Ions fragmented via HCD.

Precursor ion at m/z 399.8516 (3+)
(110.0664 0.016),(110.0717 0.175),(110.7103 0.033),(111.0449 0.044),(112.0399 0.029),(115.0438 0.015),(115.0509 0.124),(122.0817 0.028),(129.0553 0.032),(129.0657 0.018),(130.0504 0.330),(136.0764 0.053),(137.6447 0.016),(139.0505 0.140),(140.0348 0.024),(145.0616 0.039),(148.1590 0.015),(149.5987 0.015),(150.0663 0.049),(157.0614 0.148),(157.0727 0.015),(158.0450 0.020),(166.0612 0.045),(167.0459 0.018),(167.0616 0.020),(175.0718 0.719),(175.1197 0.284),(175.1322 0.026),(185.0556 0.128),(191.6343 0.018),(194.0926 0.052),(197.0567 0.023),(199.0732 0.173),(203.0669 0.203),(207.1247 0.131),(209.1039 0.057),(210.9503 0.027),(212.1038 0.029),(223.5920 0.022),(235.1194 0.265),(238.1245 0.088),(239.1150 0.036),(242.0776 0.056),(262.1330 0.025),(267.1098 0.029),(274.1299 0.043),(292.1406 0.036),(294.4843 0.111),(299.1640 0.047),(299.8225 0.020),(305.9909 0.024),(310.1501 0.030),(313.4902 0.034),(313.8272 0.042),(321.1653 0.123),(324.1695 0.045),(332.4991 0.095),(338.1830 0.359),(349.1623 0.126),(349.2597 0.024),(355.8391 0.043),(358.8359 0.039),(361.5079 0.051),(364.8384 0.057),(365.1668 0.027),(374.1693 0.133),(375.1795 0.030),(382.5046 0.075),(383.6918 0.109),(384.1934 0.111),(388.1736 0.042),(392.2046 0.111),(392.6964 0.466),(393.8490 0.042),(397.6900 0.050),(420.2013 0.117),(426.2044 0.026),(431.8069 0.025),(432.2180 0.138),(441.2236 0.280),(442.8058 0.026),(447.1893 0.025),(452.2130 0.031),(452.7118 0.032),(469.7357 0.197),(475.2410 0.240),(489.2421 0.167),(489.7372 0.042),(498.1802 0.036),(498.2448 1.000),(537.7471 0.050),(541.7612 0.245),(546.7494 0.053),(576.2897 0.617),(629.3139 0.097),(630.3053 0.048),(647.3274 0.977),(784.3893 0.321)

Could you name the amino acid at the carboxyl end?
Arginine (R).

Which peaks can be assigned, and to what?
| m/z | ion |
|---|---|
| 110.0717 | immonium H |
| 115.0509 | int. GG |
| 136.0764 | immonium Y |
| 145.0616 | int. SG |
| 175.0718 | a2 |
| 175.1197 | y1 |
| 185.0556 | b2-H2O |
| 203.0669 | b2 |
| 207.1247 | int. PH-CO |
| 209.1039 | int. HA |
| 212.1038 | int. GGP |
| 235.1194 | int. PH |
| 238.1245 | y3++ |
| 239.1150 | int. TH |
| 242.0776 | b3-H2O |
| 267.1098 | b6-H2O++ |
| 292.1406 | int. GPH |
| 310.1501 | int. HAT |
| 313.4902 | y8+++ |
| 324.1695 | y5++ |
| 332.4991 | y9+++ |
| 338.1830 | y2 |
| 349.1623 | int. GGPH |
| 361.5079 | y10+++ |
| 383.6918 | y6-H2O++ |
| 392.6964 | y6++ |
| 393.8490 | precursor-H2O+++ |
| 432.2180 | y7-H2O++ |
| 441.2236 | y7++ |
| 469.7357 | y8++ |
| 475.2410 | y3 |
| 489.2421 | y9-H2O++ |
| 498.2448 | y9++ |
| 541.7612 | y10++ |
| 576.2897 | y4 |
| 629.3139 | y5-H2O |
| 630.3053 | y5-NH3 |
| 647.3274 | y5 |
| 784.3893 | y6 |

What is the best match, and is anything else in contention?
DSGGPHATHYR (confidence 0.99)